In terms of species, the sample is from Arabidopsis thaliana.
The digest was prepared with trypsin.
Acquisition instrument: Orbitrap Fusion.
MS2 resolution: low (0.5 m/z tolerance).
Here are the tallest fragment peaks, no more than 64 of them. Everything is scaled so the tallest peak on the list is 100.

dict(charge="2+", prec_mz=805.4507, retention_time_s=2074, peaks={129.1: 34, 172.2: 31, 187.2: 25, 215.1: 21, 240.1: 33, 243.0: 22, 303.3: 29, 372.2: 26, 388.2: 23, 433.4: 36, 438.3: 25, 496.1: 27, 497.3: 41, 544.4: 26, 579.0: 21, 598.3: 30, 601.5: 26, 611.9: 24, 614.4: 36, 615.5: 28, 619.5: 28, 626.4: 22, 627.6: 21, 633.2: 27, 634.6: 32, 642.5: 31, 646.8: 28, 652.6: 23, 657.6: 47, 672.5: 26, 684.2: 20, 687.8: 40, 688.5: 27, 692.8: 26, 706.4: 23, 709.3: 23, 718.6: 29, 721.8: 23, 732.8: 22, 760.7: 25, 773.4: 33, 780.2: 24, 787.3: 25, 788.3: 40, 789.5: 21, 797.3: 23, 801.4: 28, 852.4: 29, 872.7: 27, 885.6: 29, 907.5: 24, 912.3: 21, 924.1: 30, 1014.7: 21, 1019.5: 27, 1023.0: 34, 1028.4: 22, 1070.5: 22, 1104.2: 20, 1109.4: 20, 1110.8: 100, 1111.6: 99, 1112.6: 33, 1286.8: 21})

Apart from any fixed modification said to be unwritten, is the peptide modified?
No modifications to list.

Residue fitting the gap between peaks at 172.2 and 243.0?
gap=70.8; residue=alanine (A); residue mass=71.0

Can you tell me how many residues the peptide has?
Length: 17 residues.

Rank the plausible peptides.
GNAEKPIVISGPSGVGK
Est. probability: 99%
Lower-ranked matches: none found

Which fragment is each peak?
- 303.3: y3
- 544.4: y6
- 601.5: y7
- 688.5: y8
- 801.4: y9
- 1110.8: y12
- 172.2: b2
- 243.0: b3
- 372.2: b4
- 129.1: y1-H2O
- 187.2: y2-NH3
- 215.1: a3